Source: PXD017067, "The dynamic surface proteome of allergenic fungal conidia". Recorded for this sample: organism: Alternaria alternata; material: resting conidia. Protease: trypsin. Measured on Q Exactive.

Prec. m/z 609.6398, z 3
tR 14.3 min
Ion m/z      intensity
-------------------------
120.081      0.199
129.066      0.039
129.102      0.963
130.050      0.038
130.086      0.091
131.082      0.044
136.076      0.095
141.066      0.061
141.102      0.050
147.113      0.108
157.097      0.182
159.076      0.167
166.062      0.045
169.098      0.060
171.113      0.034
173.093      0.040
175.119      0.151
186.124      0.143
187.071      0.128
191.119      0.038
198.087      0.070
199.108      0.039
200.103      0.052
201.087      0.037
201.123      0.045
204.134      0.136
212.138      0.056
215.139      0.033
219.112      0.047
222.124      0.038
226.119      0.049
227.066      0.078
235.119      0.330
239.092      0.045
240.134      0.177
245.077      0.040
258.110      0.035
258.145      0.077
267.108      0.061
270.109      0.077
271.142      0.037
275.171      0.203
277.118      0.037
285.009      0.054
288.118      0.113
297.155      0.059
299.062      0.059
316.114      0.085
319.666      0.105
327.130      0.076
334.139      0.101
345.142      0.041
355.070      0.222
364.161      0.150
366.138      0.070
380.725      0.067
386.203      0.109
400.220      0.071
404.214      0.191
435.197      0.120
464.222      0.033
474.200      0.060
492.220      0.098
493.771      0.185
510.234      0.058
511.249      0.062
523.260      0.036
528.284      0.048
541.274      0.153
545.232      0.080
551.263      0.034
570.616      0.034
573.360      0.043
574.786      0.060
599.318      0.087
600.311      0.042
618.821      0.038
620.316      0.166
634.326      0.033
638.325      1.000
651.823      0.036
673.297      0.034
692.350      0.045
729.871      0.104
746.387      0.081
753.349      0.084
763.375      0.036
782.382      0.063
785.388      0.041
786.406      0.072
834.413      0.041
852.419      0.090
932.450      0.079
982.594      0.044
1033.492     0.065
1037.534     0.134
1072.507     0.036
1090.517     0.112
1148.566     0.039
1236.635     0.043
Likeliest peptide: VGTGEFAQGKVDPHEAGK
P(correct): 0.99
Precursor mass error: +0.9 ppm | Precursor neutral mass: 1825.898 Da | Order taken from the database: V1-G2, G4-E5, A7-Q8, G9-K10
Identified fragments: 120.081 [F immonium] | 129.066 [internal AG] | 129.102 [a2] | 130.086 [y1-NH3] | 131.082 [internal GT-CO] | 141.066 [internal GT-H2O] | 147.113 [y1] | 157.097 [b2] | 159.076 [internal GT] | 173.093 [internal EA-CO] | 186.124 [y2-H2O] | 187.071 [internal GE] | 191.119 [internal FA-CO] | 200.103 [internal AQ] | 201.087 [internal EA] | 204.134 [y2] | 219.112 [internal FA] | 235.119 [internal PH] | 240.134 [b3-H2O] | 258.110 [internal EAG] | 258.145 [b3] | 267.108 [internal HE] | 270.109 [internal TGE-H2O] | 271.142 [y5++] | 275.171 [y3] | 277.118 [internal EF] | 288.118 [internal TGE] | 297.155 [b4-H2O] | 319.666 [y6++] | 334.139 [internal GEF] | 345.142 [internal GTGE] | 364.161 [internal PHE] | 386.203 [y4-H2O] | 400.220 [internal GKVD] | 404.214 [y4] | 435.197 [internal PHEA] | 492.220 [internal PHEAG] | 523.260 [y5-H2O] | 541.274 [y5] | 574.786 [y11-NH3++] | 618.821 [y12++] | 620.316 [y6-H2O] | 638.325 [y6] | 692.350 [y13++] | 753.349 [y7] | 785.388 [y15++] | 834.413 [y8-H2O] | 852.419 [y8] | 1037.534 [y10] | 1148.566 [y11-NH3] | 1236.635 [y12]